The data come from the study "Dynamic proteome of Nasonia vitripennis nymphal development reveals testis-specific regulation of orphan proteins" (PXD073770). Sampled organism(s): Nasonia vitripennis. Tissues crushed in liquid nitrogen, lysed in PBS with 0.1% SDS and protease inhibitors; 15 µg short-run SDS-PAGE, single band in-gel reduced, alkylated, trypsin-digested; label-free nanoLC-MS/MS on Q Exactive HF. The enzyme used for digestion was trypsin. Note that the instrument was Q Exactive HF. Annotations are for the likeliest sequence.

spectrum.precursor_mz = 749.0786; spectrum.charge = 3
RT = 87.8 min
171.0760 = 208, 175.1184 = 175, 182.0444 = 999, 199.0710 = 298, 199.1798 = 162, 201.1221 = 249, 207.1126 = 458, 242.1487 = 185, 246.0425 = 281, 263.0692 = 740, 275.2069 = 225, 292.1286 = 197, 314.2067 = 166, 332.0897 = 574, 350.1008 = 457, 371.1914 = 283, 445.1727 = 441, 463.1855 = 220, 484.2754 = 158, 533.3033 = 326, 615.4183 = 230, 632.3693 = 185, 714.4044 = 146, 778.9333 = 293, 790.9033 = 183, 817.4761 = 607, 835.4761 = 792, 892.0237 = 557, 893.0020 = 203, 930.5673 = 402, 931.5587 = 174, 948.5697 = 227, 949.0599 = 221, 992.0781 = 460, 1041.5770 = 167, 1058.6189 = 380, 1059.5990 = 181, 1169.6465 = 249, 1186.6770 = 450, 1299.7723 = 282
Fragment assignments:
ion	m/z
y14 2+	835.4761
b2	263.0692
y7	817.4761
b3-H2O	332.0897
y15 2+	892.0237
y17 2+	992.0781
b3	350.1008
y10	1186.6770
b4-H2O	445.1727
y8	930.5673
y9	1058.6189
b2-CH4SO	199.0710
y13 2+	778.9333
internal LEQ	371.1914
y11	1299.7723
y10-NH3	1169.6465
internal SL	201.1221
y5	615.4183
y16 2+	948.5697
y2	275.2069
b4	463.1855
internal QI	242.1487
internal SLI	314.2067
internal ILEQ	484.2754
Potential peptides:
* DM[+15.9949]SLILEQIQQISDQVLKK 99%
Mods: oxidation on M2
Precursor error: +4.6 ppm
Bond coverage: 12 of 18
Organism: Nasonia vitripennis
Observed mass: 2244.214 Da
Residues whose order the peaks leave open: D1-M2, E7-Q8, S13-D14, Q15-L17